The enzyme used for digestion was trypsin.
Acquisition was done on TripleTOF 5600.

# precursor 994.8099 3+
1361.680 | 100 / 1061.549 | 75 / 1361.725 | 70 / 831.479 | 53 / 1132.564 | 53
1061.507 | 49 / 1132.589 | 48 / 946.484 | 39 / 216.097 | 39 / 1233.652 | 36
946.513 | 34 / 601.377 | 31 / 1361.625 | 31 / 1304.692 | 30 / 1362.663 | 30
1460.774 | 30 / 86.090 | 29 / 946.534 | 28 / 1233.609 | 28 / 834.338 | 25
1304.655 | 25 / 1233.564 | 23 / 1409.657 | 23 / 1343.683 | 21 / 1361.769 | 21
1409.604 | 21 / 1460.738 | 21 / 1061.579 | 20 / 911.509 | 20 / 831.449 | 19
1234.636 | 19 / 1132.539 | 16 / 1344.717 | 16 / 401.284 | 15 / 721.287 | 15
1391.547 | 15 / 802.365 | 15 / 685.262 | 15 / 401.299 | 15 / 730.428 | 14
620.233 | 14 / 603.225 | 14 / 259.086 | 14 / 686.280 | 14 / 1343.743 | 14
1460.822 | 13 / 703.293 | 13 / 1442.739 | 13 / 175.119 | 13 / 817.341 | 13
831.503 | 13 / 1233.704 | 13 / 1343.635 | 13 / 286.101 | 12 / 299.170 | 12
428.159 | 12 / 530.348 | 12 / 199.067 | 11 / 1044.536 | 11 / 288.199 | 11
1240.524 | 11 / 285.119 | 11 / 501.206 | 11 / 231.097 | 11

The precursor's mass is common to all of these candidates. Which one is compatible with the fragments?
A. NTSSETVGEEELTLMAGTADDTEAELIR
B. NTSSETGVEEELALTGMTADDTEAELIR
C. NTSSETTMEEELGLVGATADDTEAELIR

C fits best. b and y ions matched to peaks: 11 for A, 10 for B and 14 for C.

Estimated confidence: almost certain
Peaks accounted for: 1361.680 is y13, 1061.507 is y9, 946.484 is y8, 216.097 is b2, 601.377 is y5, 1233.609 is y11, 834.338 is b8-H2O, 1304.655 is y12, 1460.738 is y14, 831.449 is y7, 1132.539 is y10, 401.284 is y3, 721.287 is b7, 1391.547 is b13-H2O, 603.225 is b6-NH3, 703.293 is b7-H2O, 1442.739 is y14-H2O, 175.119 is y1, 1343.635 is y13-H2O, 286.101 is b3-NH3, 288.199 is y2, 285.119 is b3-H2O